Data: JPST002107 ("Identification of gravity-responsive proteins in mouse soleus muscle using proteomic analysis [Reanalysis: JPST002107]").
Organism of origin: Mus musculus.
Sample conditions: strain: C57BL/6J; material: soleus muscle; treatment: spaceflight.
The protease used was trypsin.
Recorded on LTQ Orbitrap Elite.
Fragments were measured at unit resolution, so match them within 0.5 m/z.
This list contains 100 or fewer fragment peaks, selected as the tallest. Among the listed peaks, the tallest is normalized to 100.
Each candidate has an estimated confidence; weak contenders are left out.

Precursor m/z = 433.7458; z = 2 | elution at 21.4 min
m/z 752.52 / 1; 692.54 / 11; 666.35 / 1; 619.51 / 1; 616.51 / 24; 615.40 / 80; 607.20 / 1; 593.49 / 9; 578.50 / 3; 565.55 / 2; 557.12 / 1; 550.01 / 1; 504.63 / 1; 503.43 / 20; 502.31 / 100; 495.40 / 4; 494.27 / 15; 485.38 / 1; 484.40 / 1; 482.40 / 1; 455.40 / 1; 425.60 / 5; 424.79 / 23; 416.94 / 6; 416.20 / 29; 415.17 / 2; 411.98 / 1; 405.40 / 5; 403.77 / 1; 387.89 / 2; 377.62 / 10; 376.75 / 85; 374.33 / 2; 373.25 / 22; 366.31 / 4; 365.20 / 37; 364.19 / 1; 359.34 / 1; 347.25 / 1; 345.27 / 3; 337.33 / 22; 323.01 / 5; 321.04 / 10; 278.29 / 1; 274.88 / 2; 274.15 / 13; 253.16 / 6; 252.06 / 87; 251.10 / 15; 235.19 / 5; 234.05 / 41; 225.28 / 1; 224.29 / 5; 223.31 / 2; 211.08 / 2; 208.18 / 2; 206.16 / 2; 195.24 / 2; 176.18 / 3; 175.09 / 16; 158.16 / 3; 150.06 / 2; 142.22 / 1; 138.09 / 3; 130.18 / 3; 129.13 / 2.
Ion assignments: [(175.09, "y(1) +R"), (274.15, "y(2) +V"), (373.25, "y(3) +V"), (502.31, "y(4) +E"), (615.40, "y(5) +L"), (376.75, "y(6)^2 +H"), (405.40, "y(7)^2 +G"), (252.06, "b(3) +GGH"), (365.20, "b(4) +L"), (494.27, "b(5) +E"), (158.16, "y(1)-NH3"), (234.05, "b(3)-H2O"), (424.79, "precursor-H2O^2"), (366.31, "b(4) 13C"), (374.33, "y(3) 13C"), (495.40, "b(5) 13C"), (503.43, "y(4) 13C"), (616.51, "y(5) 13C")]
Call: GGHLEVVR
Probability: 0.99
Competing matches: nothing close
Modifications: none; Formula: C37H63N13O11; Monoisotopic mass: 865.4770 Da; Mass error: +0.1 ppm; Matched intensity: 75%; Backbone bonds with an ion: 7 of 7; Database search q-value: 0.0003; Observed mass: 865.477 Da